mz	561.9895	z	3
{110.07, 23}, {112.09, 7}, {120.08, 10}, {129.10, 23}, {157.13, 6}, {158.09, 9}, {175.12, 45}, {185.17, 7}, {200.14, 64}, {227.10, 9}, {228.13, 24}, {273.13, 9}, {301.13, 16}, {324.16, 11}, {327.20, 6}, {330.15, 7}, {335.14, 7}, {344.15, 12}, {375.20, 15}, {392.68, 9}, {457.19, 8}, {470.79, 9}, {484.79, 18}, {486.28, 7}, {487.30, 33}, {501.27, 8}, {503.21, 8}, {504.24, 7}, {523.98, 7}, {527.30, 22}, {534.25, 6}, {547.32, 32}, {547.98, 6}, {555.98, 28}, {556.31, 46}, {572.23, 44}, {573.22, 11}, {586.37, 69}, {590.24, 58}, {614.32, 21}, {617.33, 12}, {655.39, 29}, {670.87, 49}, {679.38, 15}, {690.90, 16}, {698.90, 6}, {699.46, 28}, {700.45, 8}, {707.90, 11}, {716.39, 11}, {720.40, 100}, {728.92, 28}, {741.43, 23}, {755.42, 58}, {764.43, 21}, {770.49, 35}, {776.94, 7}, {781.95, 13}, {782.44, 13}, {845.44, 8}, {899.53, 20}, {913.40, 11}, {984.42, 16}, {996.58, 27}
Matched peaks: y(1) at 175.12, y(3) at 375.20, y(4) at 504.24, y(5) at 617.33, y(6) at 716.39, y(7) at 845.44, y(8)^2 at 501.27, y(11)^2 at 679.38, y(12)^2 at 728.92, y(12)^3 at 486.28, y(13)^3 at 523.98, b(2) at 228.13, b(3) at 327.20, b(8)^2 at 484.79, b(11)^2 at 655.39, b(12)^2 at 690.90, b(13)^2 at 755.42, y(1)-NH3 at 158.09, y(10)-NH3^2 at 614.32, y(11)-NH3^2 at 670.87, y(12)-NH3^2 at 720.40, y(13)-NH3^2 at 776.94, a(2) at 200.14, parent-H2O^3 at 555.98, parent-NH3^3 at 556.31, Imm-R-NH3 at 112.09
Matches:
  NIVLSRREVIEAER (0.99)
Molecular formula: C71H126N24O23 | Theoretical neutral mass: 1682.9428 Da | Matched intensity: 48% | Cleavages seen: 11 of 13 | From protein: 30S ribosomal protein S1 (Amuc_0247, B2UME1) | Protein's organism: Akkermansia muciniphila | Precursor neutral mass: 1682.947 Da | Residues the ladder does not order: L4-R6
Likely co-fragmented peptide: HYAMSPPEAIVSRPK, 3+, precursor 561.63. Ions: b(2) at 301.13, y(4) at 487.30, b(4) at 503.21, y(5) at 586.37, b(5) at 590.24, y(6) at 699.46, y(7) at 770.49, y(8) at 899.53, b(9) at 984.42, y(9) at 996.58

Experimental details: Material from Akkermansia muciniphila ATCC BAA-835 was analysed. Experimental condition: strain: MucT (ATCC BAA-835); material: cells; medium: basal medium; treatment: vehicle control; time: 21 h. Digestion of the proteins employed trypsin. The mass spectrometer used was Orbitrap Exploris 480, with HCD as the fragmentation method.